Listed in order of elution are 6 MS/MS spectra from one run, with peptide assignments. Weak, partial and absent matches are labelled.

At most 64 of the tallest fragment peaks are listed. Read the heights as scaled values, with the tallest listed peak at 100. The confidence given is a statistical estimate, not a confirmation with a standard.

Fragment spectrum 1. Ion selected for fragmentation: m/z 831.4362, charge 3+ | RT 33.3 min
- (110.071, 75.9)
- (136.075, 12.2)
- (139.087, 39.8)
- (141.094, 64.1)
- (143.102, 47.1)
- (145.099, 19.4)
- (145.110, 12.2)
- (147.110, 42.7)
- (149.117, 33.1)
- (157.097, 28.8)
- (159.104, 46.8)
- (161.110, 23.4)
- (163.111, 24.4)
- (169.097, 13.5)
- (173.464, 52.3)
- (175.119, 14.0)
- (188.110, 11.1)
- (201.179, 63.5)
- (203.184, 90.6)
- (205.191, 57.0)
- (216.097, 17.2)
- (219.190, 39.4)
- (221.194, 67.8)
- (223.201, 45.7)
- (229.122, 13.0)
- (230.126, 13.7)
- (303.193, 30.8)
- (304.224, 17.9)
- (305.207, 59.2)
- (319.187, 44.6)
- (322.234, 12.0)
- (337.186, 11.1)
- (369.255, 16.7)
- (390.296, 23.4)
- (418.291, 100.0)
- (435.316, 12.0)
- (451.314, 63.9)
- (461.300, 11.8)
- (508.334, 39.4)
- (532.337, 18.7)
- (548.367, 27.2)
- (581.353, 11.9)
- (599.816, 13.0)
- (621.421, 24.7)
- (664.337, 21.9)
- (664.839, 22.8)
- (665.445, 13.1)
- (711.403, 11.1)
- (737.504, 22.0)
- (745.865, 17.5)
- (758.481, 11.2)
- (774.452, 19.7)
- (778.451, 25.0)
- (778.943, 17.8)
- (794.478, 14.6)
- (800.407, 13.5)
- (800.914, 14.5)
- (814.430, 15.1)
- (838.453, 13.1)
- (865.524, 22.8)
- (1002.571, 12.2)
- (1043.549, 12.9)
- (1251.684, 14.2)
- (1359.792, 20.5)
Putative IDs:
- (+304.21)-LNFSHGTHEYHAETIK(+304.21), 0.99
Formula: C98[13C]14H170N30[15N]2O32; Calculated mass: 2491.3069 Da; Species: Sus scrofa
Fragment ions:
418.29 b1
110.07 Imm-H
451.31 y1
390.30 a1
664.84 b9 2+ iso1
865.52 y5
664.34 b9 2+
532.34 b2
745.87 b10 2+
794.48 y4
665.45 y3
599.82 b8 2+
1043.55 b7-H2O
136.08 Imm-Y
1002.57 y6

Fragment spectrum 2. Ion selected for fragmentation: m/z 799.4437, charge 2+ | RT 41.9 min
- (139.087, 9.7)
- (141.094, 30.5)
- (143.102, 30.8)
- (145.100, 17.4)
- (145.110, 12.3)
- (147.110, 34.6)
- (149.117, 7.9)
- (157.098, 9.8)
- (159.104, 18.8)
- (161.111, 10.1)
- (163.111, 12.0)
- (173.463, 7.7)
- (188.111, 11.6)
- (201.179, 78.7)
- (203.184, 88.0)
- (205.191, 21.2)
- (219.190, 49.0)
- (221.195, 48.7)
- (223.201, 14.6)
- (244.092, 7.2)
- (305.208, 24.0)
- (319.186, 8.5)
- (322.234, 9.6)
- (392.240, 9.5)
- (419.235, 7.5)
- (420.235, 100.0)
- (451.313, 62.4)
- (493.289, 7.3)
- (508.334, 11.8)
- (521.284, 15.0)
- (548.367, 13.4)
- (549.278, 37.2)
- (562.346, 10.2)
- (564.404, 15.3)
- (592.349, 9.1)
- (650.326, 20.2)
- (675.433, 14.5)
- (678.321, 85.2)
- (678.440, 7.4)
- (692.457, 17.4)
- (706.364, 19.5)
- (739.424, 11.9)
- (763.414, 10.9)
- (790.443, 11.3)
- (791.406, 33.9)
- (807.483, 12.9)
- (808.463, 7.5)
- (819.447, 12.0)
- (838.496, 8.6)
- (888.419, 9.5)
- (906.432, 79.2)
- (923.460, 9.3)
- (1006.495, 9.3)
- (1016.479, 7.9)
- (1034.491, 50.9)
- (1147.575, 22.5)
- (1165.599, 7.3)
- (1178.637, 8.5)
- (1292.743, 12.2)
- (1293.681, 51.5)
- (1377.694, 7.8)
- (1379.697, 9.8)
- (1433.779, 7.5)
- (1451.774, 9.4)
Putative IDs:
- (+304.21)-DEEIDQLK(+304.21), 0.99
Formula: C55[13C]14H116N16[15N]2O24; Calculated mass: 1596.8820 Da
Fragment ions:
420.24 b1
678.32 b3
906.43 b5
451.31 y1
1034.49 b6
549.28 b2
791.41 b4
1147.58 b7
650.33 a3
692.46 y3
564.40 y2
521.28 a2
675.43 y3-NH3
807.48 y4
790.44 parent-H2O 2+
763.41 a4
888.42 b5-H2O
392.24 a1
1006.50 a6
1178.64 y7
1016.48 b6-H2O
244.09 int. DQ

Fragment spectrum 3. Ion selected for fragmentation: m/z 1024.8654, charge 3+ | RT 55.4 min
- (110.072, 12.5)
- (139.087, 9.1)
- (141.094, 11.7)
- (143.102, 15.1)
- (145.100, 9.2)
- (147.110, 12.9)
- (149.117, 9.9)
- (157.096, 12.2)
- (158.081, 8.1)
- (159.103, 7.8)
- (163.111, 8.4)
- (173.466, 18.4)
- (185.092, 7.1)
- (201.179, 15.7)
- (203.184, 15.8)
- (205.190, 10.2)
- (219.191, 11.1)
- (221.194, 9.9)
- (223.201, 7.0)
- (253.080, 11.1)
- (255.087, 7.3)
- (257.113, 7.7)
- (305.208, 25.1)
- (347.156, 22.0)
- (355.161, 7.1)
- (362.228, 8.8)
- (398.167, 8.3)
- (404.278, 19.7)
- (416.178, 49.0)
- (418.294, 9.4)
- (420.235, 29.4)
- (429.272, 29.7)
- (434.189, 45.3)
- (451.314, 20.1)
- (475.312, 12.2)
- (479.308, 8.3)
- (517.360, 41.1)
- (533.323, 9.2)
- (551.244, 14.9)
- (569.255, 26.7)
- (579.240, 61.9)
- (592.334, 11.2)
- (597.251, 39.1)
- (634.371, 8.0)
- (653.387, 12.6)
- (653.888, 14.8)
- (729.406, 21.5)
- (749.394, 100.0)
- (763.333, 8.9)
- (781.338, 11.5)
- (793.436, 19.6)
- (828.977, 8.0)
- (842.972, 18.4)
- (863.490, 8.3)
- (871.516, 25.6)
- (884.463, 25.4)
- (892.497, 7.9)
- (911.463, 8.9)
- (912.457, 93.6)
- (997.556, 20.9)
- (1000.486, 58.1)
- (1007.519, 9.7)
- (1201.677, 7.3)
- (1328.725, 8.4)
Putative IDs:
- (+304.21)-VIPAADLSEQISTAGTEASGTGNM(+15.99)K(+304.21), 0.60
- other, 0.40
Fragment ions:
517.36 b2
871.52 b6
305.21 tag ion
451.31 y1
404.28 b1
1328.73 b10

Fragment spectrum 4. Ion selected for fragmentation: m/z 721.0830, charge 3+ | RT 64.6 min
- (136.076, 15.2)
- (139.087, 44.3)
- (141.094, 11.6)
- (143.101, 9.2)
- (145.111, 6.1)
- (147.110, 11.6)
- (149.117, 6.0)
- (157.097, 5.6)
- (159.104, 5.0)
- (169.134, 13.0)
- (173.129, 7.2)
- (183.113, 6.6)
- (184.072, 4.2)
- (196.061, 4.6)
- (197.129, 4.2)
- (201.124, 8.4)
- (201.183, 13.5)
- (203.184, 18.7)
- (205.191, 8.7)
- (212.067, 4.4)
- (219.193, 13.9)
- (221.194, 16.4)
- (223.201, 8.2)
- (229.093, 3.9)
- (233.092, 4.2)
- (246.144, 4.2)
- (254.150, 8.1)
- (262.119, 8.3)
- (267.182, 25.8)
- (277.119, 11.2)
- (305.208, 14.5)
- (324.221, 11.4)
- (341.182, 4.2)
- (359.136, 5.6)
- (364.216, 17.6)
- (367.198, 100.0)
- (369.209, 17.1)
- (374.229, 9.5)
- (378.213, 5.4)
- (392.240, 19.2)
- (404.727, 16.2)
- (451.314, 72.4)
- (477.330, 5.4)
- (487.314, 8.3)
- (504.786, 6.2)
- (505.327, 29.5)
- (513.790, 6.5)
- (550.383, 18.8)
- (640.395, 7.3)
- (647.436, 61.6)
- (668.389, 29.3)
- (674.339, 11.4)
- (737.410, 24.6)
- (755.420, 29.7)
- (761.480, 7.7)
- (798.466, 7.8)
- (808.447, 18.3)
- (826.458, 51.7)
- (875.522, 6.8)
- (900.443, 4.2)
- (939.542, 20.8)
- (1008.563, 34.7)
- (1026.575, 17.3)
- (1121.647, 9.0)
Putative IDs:
- (+304.21)-SLYSAISLFNNPVK(+304.21), 0.99
Formula: C86[13C]14H161N23[15N]2O27; Calculated mass: 2160.2404 Da; Species: Sus scrofa
Fragment ions:
451.31 y1
647.44 y3
826.46 b5
1008.56 b7-H2O
755.42 b4
505.33 b2
668.39 b3
267.18 y2-NH3 2+
737.41 b4-H2O
939.54 b6
392.24 b1
550.38 y2
808.45 b5-H2O
1026.58 b7
136.08 Imm-Y
169.13 int. PV-CO
324.22 y3 2+
1121.65 b8-H2O
201.12 int. IS
262.12 int. FN
487.31 b2-H2O
798.47 a5
761.48 y4
640.40 a3
173.13 int. IS-CO
875.52 y5
183.11 int. IS-H2O
477.33 a2
197.13 int. PV
229.09 int. NN

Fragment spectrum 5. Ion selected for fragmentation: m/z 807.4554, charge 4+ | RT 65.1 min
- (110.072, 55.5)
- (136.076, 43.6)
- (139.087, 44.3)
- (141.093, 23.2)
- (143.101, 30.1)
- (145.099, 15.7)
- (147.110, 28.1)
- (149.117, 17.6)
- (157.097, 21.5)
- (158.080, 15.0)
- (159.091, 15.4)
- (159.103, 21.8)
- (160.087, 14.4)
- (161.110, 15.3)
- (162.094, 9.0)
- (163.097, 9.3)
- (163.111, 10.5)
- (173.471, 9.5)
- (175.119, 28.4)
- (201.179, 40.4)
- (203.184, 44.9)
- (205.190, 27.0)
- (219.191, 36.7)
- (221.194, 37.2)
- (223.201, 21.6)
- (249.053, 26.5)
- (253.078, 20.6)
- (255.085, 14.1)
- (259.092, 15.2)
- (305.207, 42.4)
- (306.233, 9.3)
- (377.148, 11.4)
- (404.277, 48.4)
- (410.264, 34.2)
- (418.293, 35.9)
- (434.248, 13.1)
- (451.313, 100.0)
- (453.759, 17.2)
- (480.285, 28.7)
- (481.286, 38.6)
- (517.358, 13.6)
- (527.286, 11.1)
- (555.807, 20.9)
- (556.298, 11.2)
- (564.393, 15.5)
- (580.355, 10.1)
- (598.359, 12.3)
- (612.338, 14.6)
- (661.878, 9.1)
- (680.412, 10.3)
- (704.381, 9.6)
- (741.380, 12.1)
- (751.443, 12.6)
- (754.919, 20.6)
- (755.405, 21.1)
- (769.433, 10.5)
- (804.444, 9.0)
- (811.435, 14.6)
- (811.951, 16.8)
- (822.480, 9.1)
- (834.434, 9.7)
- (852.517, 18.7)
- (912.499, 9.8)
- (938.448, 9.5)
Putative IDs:
- (+304.21)-VIHDHFGIVEGLMTTVHAITATQK(+304.21), 0.90
Formula: C131[13C]14H236N38[15N]2O40S; Calculated mass: 3225.7794 Da
Fragment ions:
451.31 y1
110.07 Imm-H
404.28 b1
305.21 tag ion
555.81 b7 2+
754.92 b11 2+
852.52 y5
453.76 b5 2+
612.34 b8 2+
811.44 b12 2+
517.36 b2
751.44 b4-H2O
527.29 b6 2+
769.43 b4
680.41 y3
661.88 b9 2+

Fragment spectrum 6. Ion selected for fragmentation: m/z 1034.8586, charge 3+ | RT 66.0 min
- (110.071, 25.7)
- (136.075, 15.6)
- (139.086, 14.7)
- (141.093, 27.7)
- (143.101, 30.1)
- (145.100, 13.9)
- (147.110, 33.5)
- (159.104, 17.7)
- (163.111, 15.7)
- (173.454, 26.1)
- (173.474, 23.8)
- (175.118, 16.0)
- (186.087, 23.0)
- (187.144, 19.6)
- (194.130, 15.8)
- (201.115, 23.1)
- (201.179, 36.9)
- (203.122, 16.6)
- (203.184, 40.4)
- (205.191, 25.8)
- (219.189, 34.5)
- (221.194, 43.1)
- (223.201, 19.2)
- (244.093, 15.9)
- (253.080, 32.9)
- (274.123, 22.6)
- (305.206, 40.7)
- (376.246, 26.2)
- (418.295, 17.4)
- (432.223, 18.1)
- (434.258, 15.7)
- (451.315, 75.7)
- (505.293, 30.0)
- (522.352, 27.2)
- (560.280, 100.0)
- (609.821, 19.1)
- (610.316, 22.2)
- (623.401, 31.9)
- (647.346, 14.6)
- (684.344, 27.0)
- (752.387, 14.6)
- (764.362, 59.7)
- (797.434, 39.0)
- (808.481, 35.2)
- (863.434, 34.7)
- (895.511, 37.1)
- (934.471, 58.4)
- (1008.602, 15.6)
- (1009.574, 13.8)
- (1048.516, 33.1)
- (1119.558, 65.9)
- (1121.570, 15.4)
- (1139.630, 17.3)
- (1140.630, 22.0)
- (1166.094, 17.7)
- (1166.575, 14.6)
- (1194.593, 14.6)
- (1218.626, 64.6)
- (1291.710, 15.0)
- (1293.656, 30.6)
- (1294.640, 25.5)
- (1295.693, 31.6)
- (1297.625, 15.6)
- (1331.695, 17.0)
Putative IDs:
- (+304.21)-AEGSDVANAVLDGADC(+57.02)IMLSGETAK(+304.21), 0.99
Formula: C115[13C]14H216N34[15N]2O47S2; Calculated mass: 3101.5470 Da; Species: Sus scrofa
Fragment ions:
451.32 y1
1119.56 b9
1218.63 b10
764.36 b5
934.47 b7
863.43 b6
1048.52 b8
623.40 y3
505.29 b2
522.35 y2
376.25 b1
1140.63 y8
1331.70 b11
244.09 int. DGA
1009.57 y7

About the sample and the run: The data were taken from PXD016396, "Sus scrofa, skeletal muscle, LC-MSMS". Source species: Sus scrofa domesticus. Sample conditions: run type: fraction series; strain: Duroc x Landrace x Large White crossbred; material: longissimus dorsi skeletal muscle; multiplexed diets: control (1.31% lysine), lysine deficiency (0.83% lysine), lysine rescue, pooled reference; fraction: 14. The enzyme used for digestion was trypsin. Tandem mass spectra were obtained on Orbitrap Fusion by means of HCD fragmentation.